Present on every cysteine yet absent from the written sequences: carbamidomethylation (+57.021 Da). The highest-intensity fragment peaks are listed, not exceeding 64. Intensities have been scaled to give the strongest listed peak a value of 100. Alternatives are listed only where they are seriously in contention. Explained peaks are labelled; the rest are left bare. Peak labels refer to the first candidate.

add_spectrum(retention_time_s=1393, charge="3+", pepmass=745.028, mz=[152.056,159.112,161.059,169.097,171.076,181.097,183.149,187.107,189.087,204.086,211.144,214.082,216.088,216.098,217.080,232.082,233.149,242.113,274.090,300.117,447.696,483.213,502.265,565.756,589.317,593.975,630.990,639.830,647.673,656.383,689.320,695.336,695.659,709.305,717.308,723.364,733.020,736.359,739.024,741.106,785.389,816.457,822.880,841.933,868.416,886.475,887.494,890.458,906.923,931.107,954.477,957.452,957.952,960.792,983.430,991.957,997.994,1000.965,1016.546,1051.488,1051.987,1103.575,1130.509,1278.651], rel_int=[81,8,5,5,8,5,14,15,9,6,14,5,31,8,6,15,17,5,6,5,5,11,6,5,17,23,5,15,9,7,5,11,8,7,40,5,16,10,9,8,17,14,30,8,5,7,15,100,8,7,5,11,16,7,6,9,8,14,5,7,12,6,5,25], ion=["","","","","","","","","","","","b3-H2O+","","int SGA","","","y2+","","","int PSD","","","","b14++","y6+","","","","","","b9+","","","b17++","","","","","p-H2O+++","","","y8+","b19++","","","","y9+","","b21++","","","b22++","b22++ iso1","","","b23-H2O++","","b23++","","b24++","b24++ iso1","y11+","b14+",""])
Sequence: GSSGGSGAKPSDAASEAARPATSTL
Probability: 0.90
Not ruled out: none
Explained intensity: 27%; Bond coverage: 9 of 24; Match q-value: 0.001; Observed mass: 2232.062 Da; Termini: one end was not made by the enzyme; Residues whose order the peaks leave open: G1-K9, P10-A14, S15-E16, A18-R19, P20-A21

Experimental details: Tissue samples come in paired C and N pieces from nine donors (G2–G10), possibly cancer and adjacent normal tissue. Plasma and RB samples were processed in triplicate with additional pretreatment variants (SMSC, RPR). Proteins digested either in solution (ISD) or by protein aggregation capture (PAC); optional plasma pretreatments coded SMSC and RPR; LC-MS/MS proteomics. Protein digestion was performed with trypsin. Ions fragmented via HCD.